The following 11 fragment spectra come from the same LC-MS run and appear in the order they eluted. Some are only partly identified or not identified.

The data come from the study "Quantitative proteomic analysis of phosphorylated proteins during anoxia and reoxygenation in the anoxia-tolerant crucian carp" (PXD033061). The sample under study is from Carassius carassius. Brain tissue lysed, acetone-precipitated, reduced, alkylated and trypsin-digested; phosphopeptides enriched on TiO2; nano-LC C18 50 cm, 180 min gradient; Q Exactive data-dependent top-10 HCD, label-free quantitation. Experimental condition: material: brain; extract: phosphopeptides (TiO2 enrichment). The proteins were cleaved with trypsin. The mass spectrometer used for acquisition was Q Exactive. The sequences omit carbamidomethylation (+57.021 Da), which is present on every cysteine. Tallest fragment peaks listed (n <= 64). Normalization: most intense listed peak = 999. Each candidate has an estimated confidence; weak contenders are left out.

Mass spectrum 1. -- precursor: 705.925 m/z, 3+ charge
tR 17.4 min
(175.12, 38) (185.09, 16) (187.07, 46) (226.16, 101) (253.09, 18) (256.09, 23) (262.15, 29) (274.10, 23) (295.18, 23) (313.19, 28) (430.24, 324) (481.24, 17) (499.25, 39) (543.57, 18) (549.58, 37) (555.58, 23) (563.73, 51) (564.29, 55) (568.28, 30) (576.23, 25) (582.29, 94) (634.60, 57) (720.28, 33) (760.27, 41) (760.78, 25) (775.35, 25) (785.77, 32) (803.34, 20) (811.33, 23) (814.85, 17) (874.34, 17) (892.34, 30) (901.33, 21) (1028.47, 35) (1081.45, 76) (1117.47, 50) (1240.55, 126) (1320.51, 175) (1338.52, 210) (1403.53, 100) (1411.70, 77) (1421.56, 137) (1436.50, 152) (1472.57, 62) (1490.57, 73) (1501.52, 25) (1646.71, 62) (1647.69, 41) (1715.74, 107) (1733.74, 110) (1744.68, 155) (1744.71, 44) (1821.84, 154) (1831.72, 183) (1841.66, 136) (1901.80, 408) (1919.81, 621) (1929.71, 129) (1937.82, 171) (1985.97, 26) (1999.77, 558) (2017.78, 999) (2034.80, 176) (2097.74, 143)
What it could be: {"ADS[Phospho]PKTPDRS[Phospho]GCSS[Phospho]PASR": 0.55, "ADSPKT[Phospho]PDRS[Phospho]GCS[Phospho]SPASR": 0.15, "ADSPKT[Phospho]PDRS[Phospho]GCSS[Phospho]PASR": 0.10}
Measured neutral mass: 2114.753 Da
Ion assignments, assuming the first: 175.12 -> y(1)+; 187.07 -> b(2)+; 256.09 -> b(3)-H3PO4+; 262.15 -> y(2)+; 430.24 -> y(4)+; 481.24 -> b(5)-H3PO4+; 563.73 -> y(10)-H3PO4++; 582.29 -> b(6)-H3PO4+; 760.27 -> b(13)++; 803.34 -> y(8)-H3PO4+; 874.34 -> b(8)-H2O+; 892.34 -> b(8)+; 901.33 -> y(8)+; 1117.47 -> b(10)-H3PO4+; 1338.52 -> y(12)-H3PO4+; 1421.56 -> b(13)-H3PO4+; 1436.50 -> y(12)+; 1501.52 -> b(13)-H2O+; 1744.68 -> y(15)-H2O+; 1831.72 -> y(16)-H3PO4+; 1929.71 -> y(16)+

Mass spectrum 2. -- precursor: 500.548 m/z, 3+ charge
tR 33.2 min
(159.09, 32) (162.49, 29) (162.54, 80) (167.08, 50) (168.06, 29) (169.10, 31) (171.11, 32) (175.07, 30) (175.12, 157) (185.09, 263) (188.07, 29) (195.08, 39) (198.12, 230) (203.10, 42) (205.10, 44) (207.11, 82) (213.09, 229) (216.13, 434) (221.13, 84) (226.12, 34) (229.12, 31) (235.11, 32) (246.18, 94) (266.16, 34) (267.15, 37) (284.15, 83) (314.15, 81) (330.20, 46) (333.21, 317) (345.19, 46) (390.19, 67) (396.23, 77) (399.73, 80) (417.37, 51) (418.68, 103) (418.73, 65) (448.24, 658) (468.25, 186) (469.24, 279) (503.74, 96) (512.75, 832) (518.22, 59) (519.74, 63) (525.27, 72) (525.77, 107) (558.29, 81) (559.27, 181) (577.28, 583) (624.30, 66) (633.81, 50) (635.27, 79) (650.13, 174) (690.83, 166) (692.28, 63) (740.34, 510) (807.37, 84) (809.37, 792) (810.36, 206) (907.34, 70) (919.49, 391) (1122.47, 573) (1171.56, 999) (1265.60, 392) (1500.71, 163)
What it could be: {"ETFSKS[Phospho]YEDSVK": 0.99}
Theoretical neutral mass: 1498.6229 Da | Measured neutral mass: 1498.622 Da
Ion assignments: 198.12 -> internal SK-H2O; 203.10 -> a(2)+; 207.11 -> internal FS-CO; 213.09 -> b(2)-H2O+; 216.13 -> internal SK; 235.11 -> internal FS; 246.18 -> y(2)+; 333.21 -> y(3)+; 448.24 -> y(4)+; 469.24 -> y(8)-H3PO4++; 512.75 -> y(9)-H3PO4++; 518.22 -> y(8)++; 559.27 -> y(5)-H2O+; 577.28 -> y(5)+; 635.27 -> y(10)++; 740.34 -> y(6)+; 809.37 -> y(7)-H3PO4+; 907.34 -> y(7)+; 1122.47 -> y(9)+; 1171.56 -> y(10)-H3PO4+

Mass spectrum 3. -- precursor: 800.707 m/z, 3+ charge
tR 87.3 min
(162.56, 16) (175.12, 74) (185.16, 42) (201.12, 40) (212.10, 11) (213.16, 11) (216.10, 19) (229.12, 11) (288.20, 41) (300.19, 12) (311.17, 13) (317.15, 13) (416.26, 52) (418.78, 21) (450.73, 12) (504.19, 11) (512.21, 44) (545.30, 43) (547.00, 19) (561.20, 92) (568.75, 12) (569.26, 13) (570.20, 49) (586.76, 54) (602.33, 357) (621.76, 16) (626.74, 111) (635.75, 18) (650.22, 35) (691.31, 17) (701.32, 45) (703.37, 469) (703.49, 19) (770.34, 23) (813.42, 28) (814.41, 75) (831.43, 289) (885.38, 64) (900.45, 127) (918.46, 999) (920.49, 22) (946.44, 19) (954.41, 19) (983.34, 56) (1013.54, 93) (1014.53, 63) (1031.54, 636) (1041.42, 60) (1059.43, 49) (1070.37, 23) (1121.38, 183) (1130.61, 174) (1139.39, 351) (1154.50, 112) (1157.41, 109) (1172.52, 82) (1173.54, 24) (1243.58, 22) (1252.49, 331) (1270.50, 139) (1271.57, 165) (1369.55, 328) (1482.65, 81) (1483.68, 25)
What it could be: {"DLNRSDS[Phospho]DSSLVISQTGEQLR": 0.90, "DLNRS[Phospho]DSDSSLVISQTGEQLR": 0.05}
Theoretical neutral mass: 2399.0966 Da | Source protein: Stromal interaction molecule 1-like isoform X1 (LOC113114907, A0A6P6QWL4) | Measured neutral mass: 2399.099 Da
Ion assignments, assuming the first: 175.12 -> y(1)+; 185.16 -> internal LV-CO; 201.12 -> a(2)+; 213.16 -> internal LV; 216.10 -> internal SQ; 229.12 -> b(2)+; 288.20 -> y(2)+; 317.15 -> internal SQT; 416.26 -> y(3)+; 450.73 -> y(8)-H2O++; 545.30 -> y(4)+; 569.26 -> b(5)-NH3+; 570.20 -> b(10)-H2O++; 586.76 -> b(11)-H3PO4++; 602.33 -> y(5)+; 626.74 -> b(11)-H2O++; 635.75 -> b(11)++; 701.32 -> b(6)+; 703.37 -> y(6)+; 770.34 -> b(7)-H3PO4+; 813.42 -> y(7)-H2O+; 814.41 -> y(7)-NH3+; 831.43 -> y(7)+; 885.38 -> b(8)-H3PO4+; 900.45 -> y(8)-H2O+; 918.46 -> y(8)+; 983.34 -> b(8)+; 1013.54 -> y(9)-H2O+; 1014.53 -> y(9)-NH3+; 1031.54 -> y(9)+; 1059.43 -> b(10)-H3PO4+; 1070.37 -> b(9)+; 1130.61 -> y(10)+; 1139.39 -> b(10)-H2O+; 1157.41 -> b(10)+; 1172.52 -> b(11)-H3PO4+; 1252.49 -> b(11)-H2O+; 1270.50 -> b(11)+; 1271.57 -> b(12)-H3PO4+; 1369.55 -> b(12)+; 1482.65 -> b(13)+

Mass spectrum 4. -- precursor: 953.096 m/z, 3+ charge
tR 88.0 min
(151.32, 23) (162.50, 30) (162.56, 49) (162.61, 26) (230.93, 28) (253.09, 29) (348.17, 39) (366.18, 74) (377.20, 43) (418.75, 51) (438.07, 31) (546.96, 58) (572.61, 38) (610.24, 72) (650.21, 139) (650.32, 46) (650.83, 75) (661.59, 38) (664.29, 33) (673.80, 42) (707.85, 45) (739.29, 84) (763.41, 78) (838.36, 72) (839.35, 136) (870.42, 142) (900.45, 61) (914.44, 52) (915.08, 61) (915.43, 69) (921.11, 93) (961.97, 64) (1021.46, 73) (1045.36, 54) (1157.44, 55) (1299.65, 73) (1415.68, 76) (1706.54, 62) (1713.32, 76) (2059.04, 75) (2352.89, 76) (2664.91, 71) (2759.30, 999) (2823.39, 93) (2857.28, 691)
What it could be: {"DLHDEEVLS[Phospho]PEVN[Deamidated]GNEVHSSVITEK": 0.90}
Theoretical neutral mass: 2856.2702 Da | Source protein: Serine/threonine-protein kinase DCLK2 (LOC113041342, A0A6P6J5T7) | Measured neutral mass: 2856.266 Da
Ion assignments: 348.17 -> b(3)-H2O+; 366.18 -> b(3)+; 377.20 -> y(3)+; 610.24 -> b(5)+; 739.29 -> b(6)+; 763.41 -> y(7)+; 838.36 -> b(7)+; 870.42 -> y(16)++; 1299.65 -> y(12)+; 2857.28 -> prec+

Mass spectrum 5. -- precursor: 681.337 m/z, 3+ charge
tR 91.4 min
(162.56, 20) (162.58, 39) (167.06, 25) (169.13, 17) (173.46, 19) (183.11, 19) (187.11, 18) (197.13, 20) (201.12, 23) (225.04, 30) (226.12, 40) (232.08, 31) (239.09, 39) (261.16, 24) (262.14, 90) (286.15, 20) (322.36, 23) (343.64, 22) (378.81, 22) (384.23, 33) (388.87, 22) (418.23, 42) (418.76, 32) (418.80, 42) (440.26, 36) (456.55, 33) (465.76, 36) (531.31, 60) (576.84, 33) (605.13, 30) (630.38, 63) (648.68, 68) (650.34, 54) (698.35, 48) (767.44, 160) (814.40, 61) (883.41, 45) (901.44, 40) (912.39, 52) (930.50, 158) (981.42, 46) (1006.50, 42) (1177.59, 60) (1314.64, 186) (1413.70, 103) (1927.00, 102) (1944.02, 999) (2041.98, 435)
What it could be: {"RTLS[Phospho]TSGESLYHVLGVDK": 0.50, "RTLSTS[Phospho]GESLYHVLGVDK": 0.20, "RT[Phospho]LSTSGESLYHVLGVDK": 0.15, "RTLST[Phospho]SGESLYHVLGVDK": 0.10}
Source protein: DnaJ homolog subfamily C member 5 (LOC113076448, A0A6P6N773) | Measured neutral mass: 2040.989 Da
Ion assignments, assuming the first: 262.14 -> y(2)+; 384.23 -> y(7)++; 418.23 -> y(4)+; 440.26 -> b(4)-H3PO4+; 465.76 -> y(8)++; 531.31 -> y(5)+; 630.38 -> y(6)+; 648.68 -> prec-H3PO4+++; 650.34 -> y(12)-NH3++; 767.44 -> y(7)+; 814.40 -> b(8)-H3PO4+; 901.44 -> b(9)-H3PO4+; 912.39 -> b(8)+; 930.50 -> y(8)+; 981.42 -> b(9)-H2O+; 1177.59 -> b(11)-H3PO4+; 1314.64 -> b(12)-H3PO4+; 1413.70 -> b(13)-H3PO4+

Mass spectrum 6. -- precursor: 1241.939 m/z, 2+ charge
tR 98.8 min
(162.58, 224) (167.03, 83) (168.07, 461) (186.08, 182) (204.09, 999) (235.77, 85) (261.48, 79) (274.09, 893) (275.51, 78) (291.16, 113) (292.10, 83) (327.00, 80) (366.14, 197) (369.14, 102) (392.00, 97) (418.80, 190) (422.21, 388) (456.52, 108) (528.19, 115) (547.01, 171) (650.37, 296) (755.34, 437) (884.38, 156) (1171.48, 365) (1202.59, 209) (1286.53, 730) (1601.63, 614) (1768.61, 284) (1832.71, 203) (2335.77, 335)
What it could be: {"SSCSEYS[Phospho]PSMDSEAEGFEMGSK selected as M+1": 0.50, "S[Phospho]SCSEYSPSMDSEAEGFEMGSK selected as M+1": 0.15, "SSCS[Phospho]EYSPSMDSEAEGFEMGSK selected as M+1": 0.10, "SS[Phospho]CSEYSPSMDSEAEGFEMGSK selected as M+1": 0.05}
Measured neutral mass: 2481.863 Da (M+1 peak)
Ion assignments, assuming the first: 291.16 -> y(3)+; 422.21 -> y(4)+; 755.34 -> y(7)+; 884.38 -> y(8)+; 1171.48 -> y(11)+; 1286.53 -> y(12)+; 1601.63 -> y(15)+; 1768.61 -> y(16)+; 2335.77 -> b(21)+

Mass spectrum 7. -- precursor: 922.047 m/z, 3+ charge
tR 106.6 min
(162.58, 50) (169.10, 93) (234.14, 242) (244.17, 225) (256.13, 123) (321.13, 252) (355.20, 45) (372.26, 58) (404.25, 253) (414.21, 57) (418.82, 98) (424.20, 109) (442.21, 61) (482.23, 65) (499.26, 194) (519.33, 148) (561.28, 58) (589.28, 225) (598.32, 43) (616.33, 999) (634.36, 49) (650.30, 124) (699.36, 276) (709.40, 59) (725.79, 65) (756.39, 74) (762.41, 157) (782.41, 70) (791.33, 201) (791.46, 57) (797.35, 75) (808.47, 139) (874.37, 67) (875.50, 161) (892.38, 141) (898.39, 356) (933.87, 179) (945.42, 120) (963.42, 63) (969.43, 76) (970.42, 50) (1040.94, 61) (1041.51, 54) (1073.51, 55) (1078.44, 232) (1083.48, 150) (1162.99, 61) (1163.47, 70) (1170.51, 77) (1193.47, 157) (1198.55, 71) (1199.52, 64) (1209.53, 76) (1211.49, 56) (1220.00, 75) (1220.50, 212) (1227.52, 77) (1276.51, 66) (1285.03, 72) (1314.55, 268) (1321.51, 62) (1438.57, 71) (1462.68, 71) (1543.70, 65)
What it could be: {"PASWFSDTADDQESGSNATT[Phospho]PDGISK": 0.99}
Theoretical neutral mass: 2763.1185 Da | Source protein: Uncharacterized protein C7orf57-like (LOC113050809, A0A6P6KCD5) | Measured neutral mass: 2763.119 Da
Ion assignments: 169.10 -> b(2)+; 234.14 -> y(2)+; 256.13 -> b(3)+; 404.25 -> y(4)+; 414.21 -> a(4)+; 424.20 -> b(4)-H2O+; 442.21 -> b(4)+; 561.28 -> a(5)+; 589.28 -> b(5)+; 598.32 -> y(6)-H2O+; 616.33 -> y(6)+; 699.36 -> y(7)-H3PO4+; 791.33 -> b(7)+; 797.35 -> y(7)+; 874.37 -> b(8)-H2O+; 892.38 -> b(8)+; 898.39 -> y(8)+; 945.42 -> b(9)-H2O+; 963.42 -> b(9)+; 969.43 -> y(9)+; 1078.44 -> b(10)+; 1083.48 -> y(10)+; 1170.51 -> y(11)+; 1193.47 -> b(11)+; 1209.53 -> y(12)-H2O+; 1227.52 -> y(12)+; 1314.55 -> y(13)+; 1321.51 -> b(12)+

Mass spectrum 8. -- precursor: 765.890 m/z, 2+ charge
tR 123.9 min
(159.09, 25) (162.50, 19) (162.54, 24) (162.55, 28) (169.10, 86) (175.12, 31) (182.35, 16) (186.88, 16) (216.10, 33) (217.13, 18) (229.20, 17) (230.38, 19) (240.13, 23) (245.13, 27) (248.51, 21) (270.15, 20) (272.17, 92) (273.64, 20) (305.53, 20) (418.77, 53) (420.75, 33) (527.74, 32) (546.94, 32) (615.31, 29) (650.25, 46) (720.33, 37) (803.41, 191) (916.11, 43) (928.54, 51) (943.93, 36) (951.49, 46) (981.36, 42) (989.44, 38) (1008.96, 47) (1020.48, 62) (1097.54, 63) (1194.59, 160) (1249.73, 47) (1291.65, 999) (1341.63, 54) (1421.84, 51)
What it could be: {"PAAPPFFPSFAEPR": 0.99}
Theoretical neutral mass: 1529.7667 Da | Source protein: Microtubule-associated protein (LOC113042654, A0A6P6JD67) | Measured neutral mass: 1529.765 Da
Ion assignments: 169.10 -> b(2)+; 175.12 -> y(1)+; 217.13 -> internal PF-CO; 240.13 -> b(3)+; 245.13 -> internal PF; 272.17 -> y(2)+; 803.41 -> y(7)+; 1097.54 -> y(9)+; 1194.59 -> y(10)+; 1291.65 -> y(11)+

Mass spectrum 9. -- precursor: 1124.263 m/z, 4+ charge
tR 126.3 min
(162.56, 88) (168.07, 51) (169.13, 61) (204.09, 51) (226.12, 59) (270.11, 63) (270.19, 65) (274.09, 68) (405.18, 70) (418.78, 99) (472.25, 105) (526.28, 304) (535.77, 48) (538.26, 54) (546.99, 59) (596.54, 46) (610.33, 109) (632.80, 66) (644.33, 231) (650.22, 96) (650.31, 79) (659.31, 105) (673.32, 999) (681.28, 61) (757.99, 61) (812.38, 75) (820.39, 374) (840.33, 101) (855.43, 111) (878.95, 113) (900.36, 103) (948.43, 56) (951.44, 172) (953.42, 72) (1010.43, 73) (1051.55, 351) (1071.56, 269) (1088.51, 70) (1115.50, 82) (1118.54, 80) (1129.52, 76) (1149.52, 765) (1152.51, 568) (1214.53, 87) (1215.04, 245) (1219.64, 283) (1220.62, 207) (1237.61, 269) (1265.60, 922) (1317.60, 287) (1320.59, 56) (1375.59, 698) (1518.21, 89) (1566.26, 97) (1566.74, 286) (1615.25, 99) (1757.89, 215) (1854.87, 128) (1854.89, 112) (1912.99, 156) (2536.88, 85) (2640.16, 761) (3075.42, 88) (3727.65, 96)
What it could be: {"RLSDSNFMSNLPN[Deamidated]GYMSDLQRPDPPQQSPAPVLS[Phospho]PGSQER": 0.85, "RLSDSNFMSNLPNGYMSDLQ[Deamidated]RPDPPQQSPAPVLS[Phospho]PGSQER": 0.05}
Theoretical neutral mass: 4493.0417 Da | Source protein: Synapsin-1 (LOC113096335, A0A6P6P9R4) | Measured neutral mass: 4493.023 Da
Ion assignments, assuming the first: 226.12 -> internal PQ; 270.11 -> internal PN[Deamidated]G; 270.19 -> b(2)+; 472.25 -> b(4)+; 526.28 -> y(10)-H3PO4++; 538.26 -> internal PPQQS; 610.33 -> y(12)-H3PO4++; 650.31 -> y(12)-H2O++; 659.31 -> y(12)++; 673.32 -> b(6)+; 820.39 -> b(7)+; 840.33 -> y(7)+; 855.43 -> y(8)-H3PO4+; 878.95 -> y(17)-H3PO4++; 951.44 -> b(8)+; 953.42 -> y(8)+; 1051.55 -> y(10)-H3PO4+; 1149.52 -> y(10)+; 1152.51 -> b(10)+; 1219.64 -> y(12)-H3PO4+; 1265.60 -> b(11)+; 1317.60 -> y(12)+; 1320.59 -> b(23)++; 1566.26 -> y(29)-H3PO4++; 1566.74 -> y(28)++; 1615.25 -> y(29)++; 1854.87 -> y(17)+; 2640.16 -> b(23)+

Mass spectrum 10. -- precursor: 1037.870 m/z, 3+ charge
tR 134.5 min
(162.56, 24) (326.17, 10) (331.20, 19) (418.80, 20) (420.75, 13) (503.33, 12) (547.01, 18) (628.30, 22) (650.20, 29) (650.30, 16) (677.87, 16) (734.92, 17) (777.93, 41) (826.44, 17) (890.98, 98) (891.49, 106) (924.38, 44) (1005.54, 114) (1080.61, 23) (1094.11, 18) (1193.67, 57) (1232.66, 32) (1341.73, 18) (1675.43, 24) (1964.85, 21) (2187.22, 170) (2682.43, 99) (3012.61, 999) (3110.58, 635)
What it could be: {"RRETEALLQSIGISPEPPLVPTPMS[Phospho]PSK selected as M+1": 0.50, "RRETEALLQSIGISPEPPLVPT[Phospho]PMSPSK selected as M+1": 0.05}
Measured neutral mass: 3110.588 Da (M+1 peak)
Ion assignments, assuming the first: 331.20 -> y(3)+; 628.30 -> y(6)-H3PO4+; 677.87 -> b(12)++; 777.93 -> b(14)++; 890.98 -> b(16)++; 924.38 -> y(8)+; 1094.11 -> b(20)++; 1232.66 -> y(12)-H3PO4+; 1341.73 -> b(25)-H3PO4++; 2187.22 -> b(20)+; 2682.43 -> b(25)-H3PO4+; 3110.58 -> prec+

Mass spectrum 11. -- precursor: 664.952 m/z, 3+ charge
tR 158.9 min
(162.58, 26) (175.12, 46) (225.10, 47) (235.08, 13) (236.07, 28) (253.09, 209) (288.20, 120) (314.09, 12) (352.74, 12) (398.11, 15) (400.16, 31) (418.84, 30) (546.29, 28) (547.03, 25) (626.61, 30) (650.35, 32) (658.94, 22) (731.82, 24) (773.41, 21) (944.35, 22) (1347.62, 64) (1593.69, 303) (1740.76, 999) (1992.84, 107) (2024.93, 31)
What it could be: {"DHFMDEFFEQVEEIR with a sodium ion in place of a proton (+21.982 Da); the site is not settled": 0.90}
Source protein: Syntaxin-1B (LOC113119657, A0A6P6RH79) | Measured neutral mass: 1991.834 Da
Ion assignments: 175.12 -> y(1)+; 225.10 -> a(2)+; 235.08 -> b(2)-H2O+; 253.09 -> b(2)+; 288.20 -> y(2)+; 400.16 -> b(3)+; 546.29 -> y(4)+; 626.61 -> y(14)+++; 773.41 -> y(6)+; 1347.62 -> y(10)+; 1593.69 -> y(12)+; 1740.76 -> y(13)+; 1992.84 -> prec+